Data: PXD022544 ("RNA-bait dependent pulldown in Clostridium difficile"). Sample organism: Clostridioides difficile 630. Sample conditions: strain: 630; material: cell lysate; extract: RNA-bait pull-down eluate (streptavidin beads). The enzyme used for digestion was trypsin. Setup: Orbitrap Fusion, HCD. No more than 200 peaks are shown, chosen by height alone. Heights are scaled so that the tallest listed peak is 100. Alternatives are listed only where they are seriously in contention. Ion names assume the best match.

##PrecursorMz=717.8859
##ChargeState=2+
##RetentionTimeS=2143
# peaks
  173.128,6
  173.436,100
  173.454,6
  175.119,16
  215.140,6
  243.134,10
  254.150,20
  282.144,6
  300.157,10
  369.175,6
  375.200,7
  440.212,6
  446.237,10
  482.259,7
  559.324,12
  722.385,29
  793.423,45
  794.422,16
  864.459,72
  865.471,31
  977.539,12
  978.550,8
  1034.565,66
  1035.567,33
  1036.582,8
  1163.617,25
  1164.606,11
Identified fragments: y1 +R at 175.119; y3 +AE at 375.200; y4 +A at 446.237; y5 +L at 559.324; y6 +Y at 722.385; y7 +A at 793.423; y8 +A at 864.459; y9 +L at 977.539; y10 +G at 1034.565; y11 +E at 1163.617; b3-H2O at 254.150; b5-H2O at 440.212; internal LE-CO at 215.140; internal LE at 243.134; internal LEG-H2O at 282.144; internal LEG at 300.157; y7 13C at 794.422; y9 13C at 978.550; y10 13C at 1035.567
Shortlist: {"ASLEGLAAYLAAER": "99%"}
Molecular formula: C63H103N17O21; Monoisotopic mass: 1433.7514 Da; Error: +4.0 ppm; Cleavages seen: 10 of 13; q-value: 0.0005; Protein match: Transcriptional regulator, GntR family (CD630_35650, Q181G5); Taxon: Clostridioides difficile; Residues whose order the peaks leave open: A1-L3, A12-E13